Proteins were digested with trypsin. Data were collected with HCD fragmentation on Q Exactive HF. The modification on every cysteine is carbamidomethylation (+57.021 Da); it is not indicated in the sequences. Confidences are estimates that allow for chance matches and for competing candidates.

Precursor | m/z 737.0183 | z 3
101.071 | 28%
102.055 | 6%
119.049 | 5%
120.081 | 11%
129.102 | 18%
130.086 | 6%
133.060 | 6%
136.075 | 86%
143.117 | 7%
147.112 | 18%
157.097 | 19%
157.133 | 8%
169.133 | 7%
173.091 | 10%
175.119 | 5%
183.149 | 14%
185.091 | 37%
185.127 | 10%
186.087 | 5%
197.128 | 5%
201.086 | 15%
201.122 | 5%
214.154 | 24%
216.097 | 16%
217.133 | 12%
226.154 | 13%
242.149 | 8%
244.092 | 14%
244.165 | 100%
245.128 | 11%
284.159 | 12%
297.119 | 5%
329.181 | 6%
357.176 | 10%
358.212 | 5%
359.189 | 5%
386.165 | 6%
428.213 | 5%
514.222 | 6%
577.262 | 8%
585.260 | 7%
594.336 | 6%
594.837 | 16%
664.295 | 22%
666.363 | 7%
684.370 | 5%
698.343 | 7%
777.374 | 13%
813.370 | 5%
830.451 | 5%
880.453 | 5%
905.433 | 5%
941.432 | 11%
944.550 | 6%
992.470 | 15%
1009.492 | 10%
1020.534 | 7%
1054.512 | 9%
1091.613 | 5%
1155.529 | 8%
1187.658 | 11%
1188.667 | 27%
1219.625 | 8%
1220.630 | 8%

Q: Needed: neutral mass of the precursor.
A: The value is 2208.033 Da, the product of (m/z − 1.00728) and 3.

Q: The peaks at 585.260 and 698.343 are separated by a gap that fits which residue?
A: For a gap of 113.083, the match is leucine or isoleucine (L/I), with residue mass 113.084.

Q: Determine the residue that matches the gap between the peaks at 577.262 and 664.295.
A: Gap of 87.033 observed, consistent with residue mass 87.032 for serine (S).

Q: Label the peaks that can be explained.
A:
y1	147.112
y2	244.165
y3	359.189
y5	577.262
y6	664.295
y7	777.374
y8	905.433
y9	992.470
y10	1155.529
b2	201.086
b4	386.165
b5	514.222
b6	585.260
b7	698.343
b8	813.370
b9	941.432
b10	1054.512
y1-H2O	129.102
y1-NH3	130.086
y2-H2O	226.154
a2	173.091
internal AL-CO	157.133
internal AL	185.127
internal GQ	186.087
internal LS	201.122
internal QL-CO	214.154
internal SQ	216.097
internal QL	242.149
internal DQ	244.092
internal SQL	329.181
internal LDQ	357.176
internal QALD	428.213
Imm-Q	101.071
Imm-E	102.055
Imm-Y	136.075

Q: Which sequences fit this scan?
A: AEGQQALDQLYSQLSSMDPK
Certainty: 99%

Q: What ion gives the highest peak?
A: The peak at m/z 244.165 is assigned to y2, which represents the last 2 residues (PK), charge 1+.